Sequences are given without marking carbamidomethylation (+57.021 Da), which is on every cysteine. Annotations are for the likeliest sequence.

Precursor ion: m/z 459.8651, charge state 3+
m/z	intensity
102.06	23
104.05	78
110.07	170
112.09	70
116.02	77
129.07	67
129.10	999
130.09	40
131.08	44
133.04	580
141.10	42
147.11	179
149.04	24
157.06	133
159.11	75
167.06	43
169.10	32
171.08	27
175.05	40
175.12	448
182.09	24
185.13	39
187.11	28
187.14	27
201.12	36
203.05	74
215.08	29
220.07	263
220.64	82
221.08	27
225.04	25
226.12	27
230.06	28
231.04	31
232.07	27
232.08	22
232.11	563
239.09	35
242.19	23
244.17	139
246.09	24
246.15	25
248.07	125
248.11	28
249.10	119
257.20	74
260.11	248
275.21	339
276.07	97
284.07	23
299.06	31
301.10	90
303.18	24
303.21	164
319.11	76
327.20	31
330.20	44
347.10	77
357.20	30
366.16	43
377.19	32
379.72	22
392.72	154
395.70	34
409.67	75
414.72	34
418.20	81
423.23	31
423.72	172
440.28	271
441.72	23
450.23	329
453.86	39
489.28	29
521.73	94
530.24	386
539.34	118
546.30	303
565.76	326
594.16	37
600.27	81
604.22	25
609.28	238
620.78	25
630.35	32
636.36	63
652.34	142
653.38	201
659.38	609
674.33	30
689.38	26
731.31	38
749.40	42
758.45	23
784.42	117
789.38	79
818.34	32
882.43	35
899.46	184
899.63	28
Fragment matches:
m/z 104.05: immonium M
m/z 110.07: immonium H
m/z 112.09: immonium R-NH3
m/z 133.04: a1
m/z 175.12: y1
m/z 220.07: a2
m/z 220.64: y3(2+)
m/z 230.06: b2-H2O
m/z 232.07: internal AC
m/z 246.09: internal MN
m/z 248.07: b2
m/z 276.07: internal CD
m/z 301.10: b3-H2O
m/z 303.21: y2
m/z 319.11: b3
m/z 327.20: y5(2+)
m/z 347.10: internal ACD
m/z 392.72: y6(2+)
m/z 440.28: y3
m/z 441.72: y7-NH3(2+)
m/z 450.23: y7(2+)
m/z 453.86: precursor-H2O(3+)
m/z 521.73: y8-NH3(2+)
m/z 530.24: y8(2+)
m/z 539.34: y4
m/z 565.76: y9(2+)
m/z 594.16: b5
m/z 600.27: y10-H2O(2+)
m/z 609.28: y10(2+)
m/z 636.36: y5-NH3
m/z 653.38: y5
m/z 784.42: y6
m/z 882.43: y7-NH3
m/z 899.46: y7
First choice: CSACDMNVHKR (0.99)
Modified residues: only the fixed ones
Monoisotopic mass: 1376.5748 Da
Error: -0.9 ppm
Bond coverage: 10 of 10
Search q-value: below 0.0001
Protein: Protein kinase C (100116629, A0A7M7LQG2)
Organism: Nasonia vitripennis
Observed mass: 1376.573 Da

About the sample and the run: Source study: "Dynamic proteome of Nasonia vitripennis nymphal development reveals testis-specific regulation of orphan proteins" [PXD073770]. Organism of origin: Nasonia vitripennis. The proteins were cleaved with trypsin. MS/MS acquired on Q Exactive HF.